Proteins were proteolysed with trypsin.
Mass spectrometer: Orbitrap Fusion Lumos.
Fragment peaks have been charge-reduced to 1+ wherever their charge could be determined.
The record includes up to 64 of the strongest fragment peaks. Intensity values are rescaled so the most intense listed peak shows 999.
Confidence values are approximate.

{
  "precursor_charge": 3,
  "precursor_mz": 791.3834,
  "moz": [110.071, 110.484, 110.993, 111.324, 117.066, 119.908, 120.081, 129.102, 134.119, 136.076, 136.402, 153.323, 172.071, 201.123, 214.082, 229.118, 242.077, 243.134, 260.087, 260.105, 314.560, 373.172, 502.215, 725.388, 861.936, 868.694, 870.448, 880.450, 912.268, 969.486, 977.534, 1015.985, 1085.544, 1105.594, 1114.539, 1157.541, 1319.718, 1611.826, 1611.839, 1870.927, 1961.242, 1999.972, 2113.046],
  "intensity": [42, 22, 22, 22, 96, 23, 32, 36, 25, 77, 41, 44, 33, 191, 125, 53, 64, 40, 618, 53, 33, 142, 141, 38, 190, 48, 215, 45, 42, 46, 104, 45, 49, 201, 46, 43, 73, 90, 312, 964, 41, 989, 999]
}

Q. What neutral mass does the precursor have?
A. It comes to 2371.128 Da, via (m/z − 1.00728) × 3.

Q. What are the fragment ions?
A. 977.534 = y(8), 1105.594 = y(9), 1319.718 = y(11), 1611.826 = y(13), 870.448 = y(14) 2+, 1870.927 = y(15), 1999.972 = y(16), 2113.046 = y(17), 1114.539 = y(18) 2+, 260.087 = b(2), 373.172 = b(3), 502.215 = b(4), 129.102 = y(1)-H2O, 861.936 = y(14)-NH3 2+, 242.077 = b(2)-H2O, 117.066 = a(1), 201.123 = internal DL-CO, 229.118 = internal DL, 243.134 = internal LE, 260.105 = internal MQ, 136.076 = Imm-Y

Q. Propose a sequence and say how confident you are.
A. (cam)-SDLEMQYETLQEELM(ox)ALKK
ID confidence: highly likely, 85%
Alternatives: none